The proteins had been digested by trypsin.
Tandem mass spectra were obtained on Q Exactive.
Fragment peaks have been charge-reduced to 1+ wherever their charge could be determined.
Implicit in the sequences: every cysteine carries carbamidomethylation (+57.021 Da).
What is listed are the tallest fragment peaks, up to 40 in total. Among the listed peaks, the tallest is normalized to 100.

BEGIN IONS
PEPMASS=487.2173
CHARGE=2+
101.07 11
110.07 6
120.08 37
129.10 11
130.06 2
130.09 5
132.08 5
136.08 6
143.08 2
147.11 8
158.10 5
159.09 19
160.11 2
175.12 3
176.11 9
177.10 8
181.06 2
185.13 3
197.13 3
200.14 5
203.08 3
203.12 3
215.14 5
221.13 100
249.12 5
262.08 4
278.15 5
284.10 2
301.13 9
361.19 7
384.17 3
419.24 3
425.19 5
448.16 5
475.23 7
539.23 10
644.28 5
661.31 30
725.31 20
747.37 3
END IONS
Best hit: TFWNM(ox)MK - high
Formula: C44H64N10O11S2
Theoretical neutral mass: 972.4197 Da
Explained intensity: 74%
Bond coverage: 5 of 6
Measured neutral mass: 972.420 Da
Fragment annotation: y1 = 147.11, y2 = 278.15, y3 = 425.19, y4 = 539.23, y5 = 725.31, b2 = 249.12, y1-H2O = 129.10, y1-NH3 = 130.09, y3-CH4SO = 361.19, y4-CH4SO = 475.23, y5-CH4SO = 661.31, a2 = 221.13, internal NM(ox) = 262.08, internal WN = 301.13, internal WNM(ox) = 448.16, immonium F = 120.08, immonium W = 159.09